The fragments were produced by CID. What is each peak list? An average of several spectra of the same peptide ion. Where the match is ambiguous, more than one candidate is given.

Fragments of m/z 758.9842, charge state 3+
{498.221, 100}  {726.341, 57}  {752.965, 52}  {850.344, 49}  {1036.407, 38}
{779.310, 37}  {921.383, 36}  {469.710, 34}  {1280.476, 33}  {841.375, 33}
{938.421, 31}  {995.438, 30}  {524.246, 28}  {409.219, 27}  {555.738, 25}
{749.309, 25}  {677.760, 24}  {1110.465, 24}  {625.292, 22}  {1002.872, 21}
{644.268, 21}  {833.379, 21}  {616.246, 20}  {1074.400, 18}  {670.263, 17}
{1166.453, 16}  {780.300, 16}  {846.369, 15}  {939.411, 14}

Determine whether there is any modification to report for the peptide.
No, nothing to report.

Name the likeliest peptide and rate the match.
{"KGGDEEYAADEDGPDTTDHPR": "99%"}

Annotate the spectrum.
y9++	498.221
y6	726.341
parent-H2O+++	752.965
b8	850.344
b10	1036.407
b7	779.310
b9	921.383
y8++	469.710
b12	1280.476
y7	841.375
y8	938.421
y9	995.438
y4	524.246
y3	409.219
y10++	555.738
y12++	677.760
y10	1110.465
y5	625.292
b6	616.246
y8 isotope	939.411

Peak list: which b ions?
b6, b7, b8, b9, b10 and b12.